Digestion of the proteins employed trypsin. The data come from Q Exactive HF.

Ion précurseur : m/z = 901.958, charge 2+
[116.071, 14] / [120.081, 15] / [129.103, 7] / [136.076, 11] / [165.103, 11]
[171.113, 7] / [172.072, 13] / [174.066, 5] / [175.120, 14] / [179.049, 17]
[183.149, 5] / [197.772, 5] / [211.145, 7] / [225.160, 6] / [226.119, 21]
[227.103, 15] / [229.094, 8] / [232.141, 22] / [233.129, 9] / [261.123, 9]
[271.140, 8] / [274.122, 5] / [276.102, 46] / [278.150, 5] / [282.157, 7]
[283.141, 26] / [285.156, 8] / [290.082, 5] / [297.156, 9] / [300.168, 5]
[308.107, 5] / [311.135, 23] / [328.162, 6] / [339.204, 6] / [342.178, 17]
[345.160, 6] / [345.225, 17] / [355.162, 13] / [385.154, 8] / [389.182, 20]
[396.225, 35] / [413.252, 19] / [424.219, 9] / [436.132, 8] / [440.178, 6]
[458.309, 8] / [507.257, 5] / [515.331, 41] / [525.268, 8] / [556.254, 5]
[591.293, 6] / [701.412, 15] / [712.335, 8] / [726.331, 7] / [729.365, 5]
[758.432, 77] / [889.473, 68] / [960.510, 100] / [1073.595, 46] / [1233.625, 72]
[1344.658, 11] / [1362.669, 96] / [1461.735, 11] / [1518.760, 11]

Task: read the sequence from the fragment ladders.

The precursor is at m/z 901.958, its charge is 2+, and its neutral mass is 1801.901 Da.

The y ladder begins at 19.018 (water plus a proton) and is read from the C-terminus:
y1 175.120: +156.102 = R
y2 232.141: +57.021 = G
y3 345.225: +113.084 = L/I
y4 458.309: +113.084 = L/I
y5 515.331: +57.022 = G
y6 701.412: +186.081 = W
y7 758.432: +57.020 = G
y8 889.473: +131.041 = M
y9 960.510: +71.037 = A
y10 1073.595: +113.085 = L/I
y11 1233.625: +160.030 = C(+57.02)
y12 1362.669: +129.044 = a mass that would fit E
y13 1461.735: +99.066 = V
y14 1518.760: +57.025 = G
From the final y ion to the whole peptide (MH+): 284.15 = possibly Q + R

b ions, from the N-terminus, starting at a proton (1.007):
b2 171.113: +170.106 = possibly A + V, or G + L/I
b3 285.156: +114.043 = N
b4 342.178: +57.022 = G

Together the steps give <170.106>NGV<129.044>C[Carbamidomethyl]LAMGWGLLGR, with each open stretch written as its mass. Each L may be isoleucine.

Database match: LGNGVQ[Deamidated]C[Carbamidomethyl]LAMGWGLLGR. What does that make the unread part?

LG accounts for the 170.106 gap (calc. 170.106).
Q[Deamidated] accounts for the 129.044 gap (calc. 129.043).
Peptide mass: 1801.897 Da (calculated).

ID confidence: near certain
Assignments:
175.120: y(1)
232.141: y(2)
345.225: y(3)
458.309: y(4)
515.331: y(5)
701.412: y(6)
758.432: y(7)
889.473: y(8)
960.510: y(9)
1073.595: y(10)
1233.625: y(11)
1362.669: y(12)
1461.735: y(13)
1518.760: y(14)
171.113: b(2)
285.156: b(3)
342.178: b(4)
424.219: b(5)-NH3
172.072: int(GN)
229.094: int(GNG)
271.140: int(NGV)
274.122: int(C[Carbamidomethyl]L)
290.082: int(Q[Deamidated]C[Carbamidomethyl])
328.162: int(GNGV)
345.160: int(C[Carbamidomethyl]LA)